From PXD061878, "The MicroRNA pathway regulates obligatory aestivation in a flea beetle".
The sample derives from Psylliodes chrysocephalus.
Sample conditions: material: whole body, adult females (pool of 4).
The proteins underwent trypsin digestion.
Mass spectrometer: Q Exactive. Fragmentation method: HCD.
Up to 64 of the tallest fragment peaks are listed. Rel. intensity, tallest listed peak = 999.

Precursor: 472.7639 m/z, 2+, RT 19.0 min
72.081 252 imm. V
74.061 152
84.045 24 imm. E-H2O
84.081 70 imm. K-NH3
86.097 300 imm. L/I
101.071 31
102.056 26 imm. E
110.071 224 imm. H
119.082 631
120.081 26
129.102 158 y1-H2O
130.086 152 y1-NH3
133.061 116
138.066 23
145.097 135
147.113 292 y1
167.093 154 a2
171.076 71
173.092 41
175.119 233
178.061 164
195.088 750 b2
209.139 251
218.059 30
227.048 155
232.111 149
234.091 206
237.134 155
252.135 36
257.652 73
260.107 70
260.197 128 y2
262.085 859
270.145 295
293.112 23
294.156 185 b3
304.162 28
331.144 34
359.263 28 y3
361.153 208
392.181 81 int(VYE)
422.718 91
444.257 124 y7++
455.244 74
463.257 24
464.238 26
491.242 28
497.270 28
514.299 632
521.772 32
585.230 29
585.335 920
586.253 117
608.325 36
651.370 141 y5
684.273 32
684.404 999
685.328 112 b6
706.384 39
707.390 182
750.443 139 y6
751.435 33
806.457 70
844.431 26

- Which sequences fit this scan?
  - GHVYEVLK (99%)
Further peaks fit a co-eluting peptide: TC[Carbamidomethyl]VAPIER (2+), giving y1 = 175.119; b2 = 262.085; y2 = 304.162; b3 = 361.153; y4 = 514.299; y5 = 585.335; y6 = 684.404; y7 = 844.431